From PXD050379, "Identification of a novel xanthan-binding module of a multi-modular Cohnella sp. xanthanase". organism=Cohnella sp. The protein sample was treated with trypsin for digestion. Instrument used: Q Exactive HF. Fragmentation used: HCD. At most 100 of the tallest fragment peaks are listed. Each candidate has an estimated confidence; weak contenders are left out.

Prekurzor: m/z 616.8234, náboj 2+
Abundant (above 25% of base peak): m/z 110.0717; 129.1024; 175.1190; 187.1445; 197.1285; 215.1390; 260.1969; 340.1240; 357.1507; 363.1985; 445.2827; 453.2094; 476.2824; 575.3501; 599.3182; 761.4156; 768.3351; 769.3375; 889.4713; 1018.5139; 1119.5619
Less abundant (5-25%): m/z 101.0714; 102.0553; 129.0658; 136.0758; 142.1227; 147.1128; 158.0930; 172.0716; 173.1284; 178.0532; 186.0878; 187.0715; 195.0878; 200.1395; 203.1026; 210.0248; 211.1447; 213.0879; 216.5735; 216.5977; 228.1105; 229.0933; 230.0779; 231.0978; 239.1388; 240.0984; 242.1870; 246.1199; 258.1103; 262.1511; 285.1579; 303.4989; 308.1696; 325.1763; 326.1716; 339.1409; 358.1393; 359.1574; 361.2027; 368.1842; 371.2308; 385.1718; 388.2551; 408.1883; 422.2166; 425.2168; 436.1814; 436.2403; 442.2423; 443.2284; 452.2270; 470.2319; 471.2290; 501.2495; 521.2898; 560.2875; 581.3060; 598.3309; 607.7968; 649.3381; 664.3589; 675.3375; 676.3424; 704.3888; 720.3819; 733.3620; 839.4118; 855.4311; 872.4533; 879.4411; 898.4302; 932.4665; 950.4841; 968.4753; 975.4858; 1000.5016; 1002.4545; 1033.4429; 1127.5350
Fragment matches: 175.1190: y1; 262.1511: y2; 363.1985: y3; 476.2824: y4; 575.3501: y5; 704.3888: y6; 761.4156: y7; 889.4713: y8; 1018.5139: y9; 1119.5619: y10; 560.2875: y10^2+; 215.1390: b2; 158.0930: y1-NH3; 872.4533: y8-NH3; 1000.5016: y9-H2O; 501.2495: y9-NH3^2+; 197.1285: b2-H2O; 326.1716: b3-H2O; 187.1445: a2; 359.1574: internal TEQ; 101.0714: imm Q; 102.0553: imm E
Peptide call: ITEQGEVLTSR
Confidence: 90%
Next best: n/a
Elemental formula: C51H89N15O20
Order not fixed by the main ion series: none
Apparently also in the isolation window: HGINVQASAAKPYSMDR, 3+, precursor 615.64. Ions: 195.0878: b2; 308.1696: b3; 422.2166: b4; 649.3381: b6; 720.3819: b7; 768.3351: y6